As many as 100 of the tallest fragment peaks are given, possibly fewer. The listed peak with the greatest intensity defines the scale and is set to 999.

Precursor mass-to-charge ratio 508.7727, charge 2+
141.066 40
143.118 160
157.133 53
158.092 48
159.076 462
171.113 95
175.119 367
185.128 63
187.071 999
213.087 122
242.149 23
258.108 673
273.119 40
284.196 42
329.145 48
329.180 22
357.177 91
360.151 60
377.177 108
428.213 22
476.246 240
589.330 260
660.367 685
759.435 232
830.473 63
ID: DAAVAIVSDR (confidence 0.99)
Mass error: +1.0 ppm
Cleavages seen: 7 of 9
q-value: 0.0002
Precursor neutral mass: 1015.531 Da
Assigned peaks: 175.119 -> y1 | 377.177 -> y3 | 476.246 -> y4 | 589.330 -> y5 | 660.367 -> y6 | 759.435 -> y7 | 830.473 -> y8 | 187.071 -> b2 | 258.108 -> b3 | 357.177 -> b4 | 428.213 -> b5 | 158.092 -> y1-NH3 | 273.119 -> y2-NH3 | 360.151 -> y3-NH3 | 159.076 -> a2 | 329.180 -> a4 | 143.118 -> int. AV-CO | 157.133 -> int. AI-CO | 171.113 -> int. AV | 185.128 -> int. AI | 242.149 -> int. AAV | 284.196 -> int. VAI

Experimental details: The material is from Synechococcus elongatus PCC 7942 = FACHB-805. Experimental condition: strain: PCC 7942; material: isolated thylakoid membranes; genotype: wild type; medium: BG11; treatment: growth light (40 µmol photons m-2 s-1); time: 14 days. The protein sample was treated with trypsin for digestion. Instrument = Q Exactive.